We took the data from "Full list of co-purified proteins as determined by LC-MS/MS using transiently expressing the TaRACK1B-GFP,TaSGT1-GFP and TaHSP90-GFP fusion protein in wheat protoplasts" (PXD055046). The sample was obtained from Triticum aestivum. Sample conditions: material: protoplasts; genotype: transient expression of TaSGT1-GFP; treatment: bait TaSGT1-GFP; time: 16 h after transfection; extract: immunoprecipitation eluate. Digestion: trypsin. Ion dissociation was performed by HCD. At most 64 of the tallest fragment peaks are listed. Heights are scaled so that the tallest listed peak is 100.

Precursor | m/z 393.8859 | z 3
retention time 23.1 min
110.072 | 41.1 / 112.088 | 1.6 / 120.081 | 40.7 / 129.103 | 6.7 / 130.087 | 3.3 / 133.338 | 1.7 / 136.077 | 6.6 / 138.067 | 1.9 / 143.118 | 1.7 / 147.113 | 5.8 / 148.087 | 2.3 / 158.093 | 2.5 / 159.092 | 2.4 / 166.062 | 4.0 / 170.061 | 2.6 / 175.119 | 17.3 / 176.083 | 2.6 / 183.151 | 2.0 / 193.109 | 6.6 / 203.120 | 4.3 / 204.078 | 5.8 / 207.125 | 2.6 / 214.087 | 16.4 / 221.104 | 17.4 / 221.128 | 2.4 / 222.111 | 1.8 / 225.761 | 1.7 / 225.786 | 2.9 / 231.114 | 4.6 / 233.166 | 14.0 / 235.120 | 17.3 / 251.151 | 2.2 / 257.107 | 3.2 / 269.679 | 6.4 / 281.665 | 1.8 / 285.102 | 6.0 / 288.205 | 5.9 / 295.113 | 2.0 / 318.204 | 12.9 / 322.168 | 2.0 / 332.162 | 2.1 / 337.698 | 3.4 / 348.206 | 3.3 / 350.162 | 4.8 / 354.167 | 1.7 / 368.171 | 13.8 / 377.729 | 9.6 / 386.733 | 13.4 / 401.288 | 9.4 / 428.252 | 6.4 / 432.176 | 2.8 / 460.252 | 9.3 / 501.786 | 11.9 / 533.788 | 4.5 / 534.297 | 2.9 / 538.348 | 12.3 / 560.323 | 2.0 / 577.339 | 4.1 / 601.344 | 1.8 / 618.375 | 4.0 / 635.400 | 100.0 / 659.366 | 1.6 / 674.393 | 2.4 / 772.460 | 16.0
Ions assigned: {"175.119": "y1 +R", "288.205": "y2 +I", "401.288": "y3 +I", "538.348": "y4 +H", "269.679": "y4(2+)", "635.400": "y5 +P", "318.204": "y5(2+)", "772.460": "y6 +H", "386.733": "y6(2+)", "460.252": "y7(2+) +M(ox)", "533.788": "y8(2+) +F", "158.093": "y1-NH3", "618.375": "y5-NH3", "428.252": "y7-CH4SO(2+)", "501.786": "y8-CH4SO(2+)", "233.166": "a2", "207.125": "int(HP-CO)", "235.120": "int(HP)", "251.151": "int(HI)", "257.107": "int(M(ox)H-CO)", "285.102": "int(M(ox)H)", "295.113": "int(FM(ox))", "348.206": "int(PHI)", "110.072": "Imm-H", "112.088": "Imm-R-NH3", "120.081": "Imm-F"}
Proposed peptide: LFM(ox)HPHIIR - 99%
PTMs: oxidation on M3 | Formula: C55H86N16O11S | Calculated monoisotopic mass: 1178.6383 Da | Mass error: -2.0 ppm | Explained intensity: 69% | Cleavages seen: 8 of 8 | Precursor neutral mass: 1178.636 Da | Residues whose order the peaks leave open: none